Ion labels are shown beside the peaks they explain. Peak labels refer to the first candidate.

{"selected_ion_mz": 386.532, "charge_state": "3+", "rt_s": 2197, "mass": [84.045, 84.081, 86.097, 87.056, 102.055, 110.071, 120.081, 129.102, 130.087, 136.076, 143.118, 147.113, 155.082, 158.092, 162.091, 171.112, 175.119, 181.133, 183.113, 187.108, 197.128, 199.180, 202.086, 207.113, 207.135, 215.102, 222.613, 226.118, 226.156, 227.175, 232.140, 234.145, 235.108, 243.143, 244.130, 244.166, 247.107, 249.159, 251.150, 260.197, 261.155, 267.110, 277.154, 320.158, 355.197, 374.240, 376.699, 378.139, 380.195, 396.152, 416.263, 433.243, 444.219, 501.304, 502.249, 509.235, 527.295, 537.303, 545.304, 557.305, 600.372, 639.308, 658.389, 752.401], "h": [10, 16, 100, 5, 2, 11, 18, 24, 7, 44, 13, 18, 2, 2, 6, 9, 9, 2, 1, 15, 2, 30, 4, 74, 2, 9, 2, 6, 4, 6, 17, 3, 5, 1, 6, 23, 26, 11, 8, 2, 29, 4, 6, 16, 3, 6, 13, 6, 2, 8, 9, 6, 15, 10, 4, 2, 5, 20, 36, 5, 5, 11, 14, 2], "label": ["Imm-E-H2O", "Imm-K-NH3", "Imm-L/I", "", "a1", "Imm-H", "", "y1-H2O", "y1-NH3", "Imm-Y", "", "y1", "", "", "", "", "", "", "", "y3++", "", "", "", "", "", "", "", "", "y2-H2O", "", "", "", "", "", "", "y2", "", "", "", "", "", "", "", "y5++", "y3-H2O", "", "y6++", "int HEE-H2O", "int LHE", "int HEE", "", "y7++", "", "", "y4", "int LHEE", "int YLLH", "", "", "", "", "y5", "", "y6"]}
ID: EYLLHEEPK
Probability: 99%
Other candidates: -
Matched intensity: 44% | Cleavages seen: 7 of 8 | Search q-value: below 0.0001 | Measured neutral mass: 1156.574 Da | Order not fixed by the main ion series: E1-Y2

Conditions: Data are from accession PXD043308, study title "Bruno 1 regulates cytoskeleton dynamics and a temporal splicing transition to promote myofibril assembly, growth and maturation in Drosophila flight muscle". The analysed material came from Drosophila melanogaster. The sample: material: flight muscle. Enzymatic digestion was performed using trypsin. Instrument: Q Exactive HF; fragmentation: HCD.